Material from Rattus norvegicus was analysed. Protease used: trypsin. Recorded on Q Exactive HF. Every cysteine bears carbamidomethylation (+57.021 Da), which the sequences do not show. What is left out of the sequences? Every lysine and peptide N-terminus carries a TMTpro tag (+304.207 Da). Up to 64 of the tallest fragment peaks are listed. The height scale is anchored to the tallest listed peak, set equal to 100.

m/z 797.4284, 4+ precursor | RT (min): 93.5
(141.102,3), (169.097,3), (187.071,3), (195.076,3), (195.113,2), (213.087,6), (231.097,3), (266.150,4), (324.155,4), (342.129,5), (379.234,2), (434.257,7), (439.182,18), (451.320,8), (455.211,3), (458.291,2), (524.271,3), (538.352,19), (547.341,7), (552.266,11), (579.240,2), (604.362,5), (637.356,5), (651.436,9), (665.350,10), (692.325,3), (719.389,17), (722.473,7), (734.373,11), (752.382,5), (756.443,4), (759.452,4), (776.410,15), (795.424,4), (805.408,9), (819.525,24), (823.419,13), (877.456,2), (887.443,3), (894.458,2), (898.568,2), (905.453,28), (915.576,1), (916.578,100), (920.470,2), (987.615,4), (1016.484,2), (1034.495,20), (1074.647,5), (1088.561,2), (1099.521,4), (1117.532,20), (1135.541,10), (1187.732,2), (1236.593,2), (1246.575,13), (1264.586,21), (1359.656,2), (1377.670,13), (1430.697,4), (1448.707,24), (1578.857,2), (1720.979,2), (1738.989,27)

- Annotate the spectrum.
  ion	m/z
y(1)	451.320
y(2)	538.352
y(3)	651.436
y(4)	722.473
y(5)	819.525
y(6)	916.578
y(7)	987.615
y(8)	1074.647
y(9)	1187.732
y(14)	1738.989
b(1)	434.257
b(2)	547.341
b(3)	604.362
b(4)	719.389
b(5)	776.410
b(6)	905.453
b(7)	1034.495
b(8)	1135.541
b(9)	1264.586
b(10)	1377.670
b(11)	1448.707
y(6)-H2O	898.568
y(14)-H2O	1720.979
b(6)-H2O	887.443
b(7)-H2O	1016.484
b(8)-H2O	1117.532
b(9)-H2O	1246.575
b(10)-H2O	1359.656
b(11)-H2O	1430.697
a(6)	877.456
a(9)	1236.593
int. AP-CO	141.102
int. AP	169.097
int. GE	187.071
int. PP	195.113
int. ET-H2O	213.087
int. ET	231.097
int. APP	266.150
int. PPE	324.155
int. PED	342.129
int. LAPP	379.234
int. PPED	439.182
int. PEDL	455.211
int. PPEDL	552.266
int. PPEDLL	665.350

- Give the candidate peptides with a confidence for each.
    ELGDGEETELAPPEDLLSAPPALSK (confidence 0.99)